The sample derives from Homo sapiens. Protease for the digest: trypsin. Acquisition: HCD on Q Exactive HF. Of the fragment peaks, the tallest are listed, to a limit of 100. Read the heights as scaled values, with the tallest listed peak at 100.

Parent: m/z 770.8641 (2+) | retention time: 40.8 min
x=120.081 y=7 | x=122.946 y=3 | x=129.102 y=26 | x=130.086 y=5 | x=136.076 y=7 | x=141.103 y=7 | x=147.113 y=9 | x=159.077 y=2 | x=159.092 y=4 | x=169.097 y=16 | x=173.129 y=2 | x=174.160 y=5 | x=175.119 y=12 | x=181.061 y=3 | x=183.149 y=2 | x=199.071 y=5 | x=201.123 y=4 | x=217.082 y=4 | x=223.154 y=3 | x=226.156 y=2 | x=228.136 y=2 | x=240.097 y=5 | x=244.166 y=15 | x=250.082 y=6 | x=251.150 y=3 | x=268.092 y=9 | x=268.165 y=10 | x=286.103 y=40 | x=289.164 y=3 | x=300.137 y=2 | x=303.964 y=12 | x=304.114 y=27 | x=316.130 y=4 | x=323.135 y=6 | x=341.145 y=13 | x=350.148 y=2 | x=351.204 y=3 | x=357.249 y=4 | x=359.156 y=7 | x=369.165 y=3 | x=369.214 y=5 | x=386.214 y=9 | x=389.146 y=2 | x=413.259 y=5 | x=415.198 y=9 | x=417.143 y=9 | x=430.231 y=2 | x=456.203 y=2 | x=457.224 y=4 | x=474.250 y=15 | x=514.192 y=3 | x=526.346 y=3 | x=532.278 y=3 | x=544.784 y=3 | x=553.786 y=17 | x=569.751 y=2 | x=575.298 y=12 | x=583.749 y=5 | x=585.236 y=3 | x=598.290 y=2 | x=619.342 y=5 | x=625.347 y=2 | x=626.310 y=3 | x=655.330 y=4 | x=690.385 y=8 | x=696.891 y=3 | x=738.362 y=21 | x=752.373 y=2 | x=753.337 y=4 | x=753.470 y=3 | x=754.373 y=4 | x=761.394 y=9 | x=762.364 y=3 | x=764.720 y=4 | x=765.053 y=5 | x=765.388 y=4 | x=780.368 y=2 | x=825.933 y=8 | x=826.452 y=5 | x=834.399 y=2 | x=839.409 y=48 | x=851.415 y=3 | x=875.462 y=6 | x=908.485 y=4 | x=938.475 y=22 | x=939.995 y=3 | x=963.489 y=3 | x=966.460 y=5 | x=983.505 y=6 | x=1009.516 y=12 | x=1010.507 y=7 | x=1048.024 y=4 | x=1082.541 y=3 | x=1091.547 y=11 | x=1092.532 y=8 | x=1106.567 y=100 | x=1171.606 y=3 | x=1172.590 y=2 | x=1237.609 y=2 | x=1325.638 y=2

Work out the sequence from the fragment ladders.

In neutral form, the 2+ precursor at m/z 770.8641 has a mass of 1539.714 Da.

Starting from water plus a proton (19.018), the y series reads from the C-terminus:
y1 175.119: +156.101 = R
y? 474.250: +299.131 = an unassigned stretch
y? 575.298: +101.048 = T
y? 738.362: +163.064 = Y
y? 839.409: +101.047 = T
y? 938.475: +99.066 = V
y? 1009.516: +71.041 = A
y? 1106.567: +97.051 = P
y? 1237.609: +131.042 = M
The gap from the last y ion to the whole peptide (MH+) is 303.11, which corresponds to an unassigned stretch

Reading the b ions from the N-terminus, with a proton (1.007) as the start:
b2 217.082: +216.075 = maybe D + T, or E + S; order not shown
b3 304.114: +87.032 = S

These steps get as far as <216.075>SMPAVTYT<299.131>R, leaving the gaps open.

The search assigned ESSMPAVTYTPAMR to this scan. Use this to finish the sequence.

Gap 216.075 -> ES (216.075)
Gap 299.131 -> PAM (299.130)
Peptide mass: 1539.706 Da (calculated).

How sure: near certain, 99%
Identified fragments:
mz,ion
136.076,imm Y
141.103,int. PA-CO
169.097,int. PA
173.129,int. VT-CO
175.119,y1+
199.071,b2-H2O+
201.123,int. VT
217.082,b2+
268.165,int. PAV
286.103,b3-H2O+
300.137,int. MPA
304.114,b3+
316.130,int. SMP
369.214,int. PAVT
417.143,b4-H2O+
457.224,y4-NH3+
474.250,y4+
532.278,int. PAVTY
544.784,y10-H2O++
553.786,y10++
575.298,y5+
585.236,b6-H2O+
738.362,y6+
839.409,y7+
938.475,y8+
1009.516,y9+
1106.567,y10+
1237.609,y11+